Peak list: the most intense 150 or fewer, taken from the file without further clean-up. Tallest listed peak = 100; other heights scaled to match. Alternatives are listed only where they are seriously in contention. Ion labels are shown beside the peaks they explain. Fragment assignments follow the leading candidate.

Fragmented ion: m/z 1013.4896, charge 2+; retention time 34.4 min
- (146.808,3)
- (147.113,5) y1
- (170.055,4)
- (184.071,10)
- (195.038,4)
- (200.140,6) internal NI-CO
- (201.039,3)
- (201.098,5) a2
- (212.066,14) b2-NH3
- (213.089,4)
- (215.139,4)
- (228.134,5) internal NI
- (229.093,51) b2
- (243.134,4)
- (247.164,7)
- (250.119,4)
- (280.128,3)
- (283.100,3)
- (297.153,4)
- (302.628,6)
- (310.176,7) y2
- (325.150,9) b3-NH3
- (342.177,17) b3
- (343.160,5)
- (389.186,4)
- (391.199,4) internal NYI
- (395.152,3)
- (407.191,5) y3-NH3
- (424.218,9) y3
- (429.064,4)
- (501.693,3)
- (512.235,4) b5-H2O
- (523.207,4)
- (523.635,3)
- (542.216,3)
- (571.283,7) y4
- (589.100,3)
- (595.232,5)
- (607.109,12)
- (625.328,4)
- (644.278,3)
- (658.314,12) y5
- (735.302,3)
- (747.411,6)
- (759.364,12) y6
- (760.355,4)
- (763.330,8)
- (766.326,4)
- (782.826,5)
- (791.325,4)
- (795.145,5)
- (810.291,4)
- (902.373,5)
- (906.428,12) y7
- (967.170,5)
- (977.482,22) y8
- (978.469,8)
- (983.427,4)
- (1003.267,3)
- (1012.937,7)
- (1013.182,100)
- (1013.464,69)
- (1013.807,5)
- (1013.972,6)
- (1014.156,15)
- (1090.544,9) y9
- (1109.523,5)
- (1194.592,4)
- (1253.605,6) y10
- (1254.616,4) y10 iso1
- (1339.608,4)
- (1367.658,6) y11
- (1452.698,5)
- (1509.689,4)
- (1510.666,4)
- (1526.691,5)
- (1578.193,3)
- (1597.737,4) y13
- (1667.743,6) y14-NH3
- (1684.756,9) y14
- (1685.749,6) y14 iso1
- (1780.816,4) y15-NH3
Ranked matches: {"NNISTENYIAFTSFNYK": "90%"}
Chemical formula: C92H132N22O30
Calculated monoisotopic mass: 2024.9480 Da
Mass error: +8.2 ppm
Matched intensity: 38%
Bonds covered: 14 of 16
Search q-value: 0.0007
Protein: Parasite-infected erythrocyte surface protein (PF3D7_0103900, Q8I2A1)
Location: 297-313
Organism: Plasmodium falciparum
Measured neutral mass: 2024.965 Da
Residues the ladder does not order: T5-E6

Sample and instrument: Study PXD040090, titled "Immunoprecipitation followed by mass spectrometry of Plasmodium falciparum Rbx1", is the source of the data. Species sampled: Plasmodium falciparum 3D7. The sample: treatment: Myc-Trap immunoprecipitation; extract: anti-Myc immunoprecipitate eluate. The proteins were cleaved with trypsin. These are HCD spectra acquired on Q Exactive HF.